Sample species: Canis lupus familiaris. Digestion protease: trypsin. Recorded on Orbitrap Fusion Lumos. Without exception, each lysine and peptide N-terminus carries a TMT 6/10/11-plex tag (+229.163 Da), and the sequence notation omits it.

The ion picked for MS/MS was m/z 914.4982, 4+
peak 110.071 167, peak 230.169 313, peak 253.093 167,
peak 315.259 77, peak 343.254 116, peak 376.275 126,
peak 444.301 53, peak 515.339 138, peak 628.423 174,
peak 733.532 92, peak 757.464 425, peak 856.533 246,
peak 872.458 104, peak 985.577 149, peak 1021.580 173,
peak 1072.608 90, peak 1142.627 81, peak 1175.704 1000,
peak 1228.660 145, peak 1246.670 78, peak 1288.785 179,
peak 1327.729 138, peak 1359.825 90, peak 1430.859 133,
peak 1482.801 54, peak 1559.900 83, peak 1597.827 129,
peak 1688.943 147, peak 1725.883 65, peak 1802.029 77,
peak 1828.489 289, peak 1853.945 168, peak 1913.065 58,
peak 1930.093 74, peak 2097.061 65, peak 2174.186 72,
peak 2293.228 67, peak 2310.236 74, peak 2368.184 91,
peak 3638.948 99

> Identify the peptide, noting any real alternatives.
ITAIEVESSSVHDQQLEEAALPSEEKK
Conf.: 99%

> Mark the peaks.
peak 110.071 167 [imm H], peak 230.169 313 [whole tag], peak 253.093 167 [internal-HD],
peak 315.259 77 [a1], peak 343.254 116 [b1], peak 376.275 126 [y1],
peak 444.301 53 [b2], peak 515.339 138 [b3], peak 628.423 174 [b4],
peak 733.532 92 [y2], peak 757.464 425 [b5], peak 856.533 246 [b6],
peak 872.458 104 [unknown], peak 985.577 149 [b7], peak 1021.580 173 [unknown],
peak 1072.608 90 [b8], peak 1142.627 81 [unknown], peak 1175.704 1000 [y6],
peak 1228.660 145 [b10-H2O], peak 1246.670 78 [b10], peak 1288.785 179 [y7],
peak 1327.729 138 [b11-H2O], peak 1359.825 90 [y8], peak 1430.859 133 [y9],
peak 1482.801 54 [b12], peak 1559.900 83 [y10], peak 1597.827 129 [b13],
peak 1688.943 147 [y11], peak 1725.883 65 [b14], peak 1802.029 77 [y12],
peak 1828.489 289 [unknown], peak 1853.945 168 [b15], peak 1913.065 58 [y13-NH3],
peak 1930.093 74 [y13], peak 2097.061 65 [unknown], peak 2174.186 72 [unknown],
peak 2293.228 67 [unknown], peak 2310.236 74 [y16], peak 2368.184 91 [unknown],
peak 3638.948 99 [unknown]

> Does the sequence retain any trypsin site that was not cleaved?
The chain stayed uncut after K26, which makes 1.

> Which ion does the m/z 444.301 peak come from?
The ion b2 gives the peak at m/z 444.301; it corresponds to the first 2 residues (IT), charge 1+.